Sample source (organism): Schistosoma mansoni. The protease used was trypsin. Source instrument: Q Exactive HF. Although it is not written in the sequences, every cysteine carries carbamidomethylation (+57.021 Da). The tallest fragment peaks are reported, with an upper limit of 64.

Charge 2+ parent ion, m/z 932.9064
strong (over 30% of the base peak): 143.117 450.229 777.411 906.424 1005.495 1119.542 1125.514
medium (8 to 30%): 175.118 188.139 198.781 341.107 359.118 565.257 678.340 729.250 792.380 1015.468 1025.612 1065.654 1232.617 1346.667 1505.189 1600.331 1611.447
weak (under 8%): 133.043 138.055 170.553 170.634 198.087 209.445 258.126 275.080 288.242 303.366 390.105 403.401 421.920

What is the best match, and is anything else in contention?
#1 QDDCNLNVNNLDSSTR (prob. 99%)

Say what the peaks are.
133.04 -> imm(C(cam)), 175.12 -> y(1), 275.08 -> CN internal, 341.11 -> b(3)-H2O, 359.12 -> b(3), 390.11 -> DCN internal, 450.23 -> y(4), 565.26 -> y(5), 678.34 -> y(6), 729.25 -> b(6)-NH3, 792.38 -> y(7), 906.42 -> y(8), 1005.50 -> y(9), 1119.54 -> y(10), 1232.62 -> y(11), 1346.67 -> y(12)

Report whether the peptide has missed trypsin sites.
No site was missed.